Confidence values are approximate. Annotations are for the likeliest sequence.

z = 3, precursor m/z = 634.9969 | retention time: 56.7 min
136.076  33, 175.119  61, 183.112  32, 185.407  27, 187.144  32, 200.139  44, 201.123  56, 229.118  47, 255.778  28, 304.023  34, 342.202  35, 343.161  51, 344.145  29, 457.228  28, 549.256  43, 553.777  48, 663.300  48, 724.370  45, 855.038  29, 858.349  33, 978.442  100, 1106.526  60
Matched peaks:
175.119 y1
549.256 y5
663.300 y6
978.442 y9
1106.526 y10
553.777 y10++
724.370 y13++
343.161 b3
200.139 a2
201.123 int. DI-CO
229.118 int. DI
342.202 int. IDL
344.145 int. DID
457.228 int. DIDL
Interpretation: LNDIDLIKSDINATSDR (prob. 90%)
Chemical formula: C79H135N23O31; Share of listed intensity explained: 74%; Bonds covered: 7 of 16; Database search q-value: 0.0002; Protein match: 26S proteasome regulatory subunit RPN1 (ASPBRDRAFT_128498, A0A1L9UFP5); Protein positions: 288-304; Species: Aspergillus brasiliensis; Neutral mass: 1901.969 Da; Order taken from the database: L1-D3, D5-I7, S9-I11, A13-D16

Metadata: The specimen is from Aspergillus brasiliensis CBS 101740. Conditions of this sample: strain: CBS 101740; material: conidia; treatment: untreated control; dose: 0 J/cm2. Digestion enzyme: trypsin. Measured on Q Exactive HF.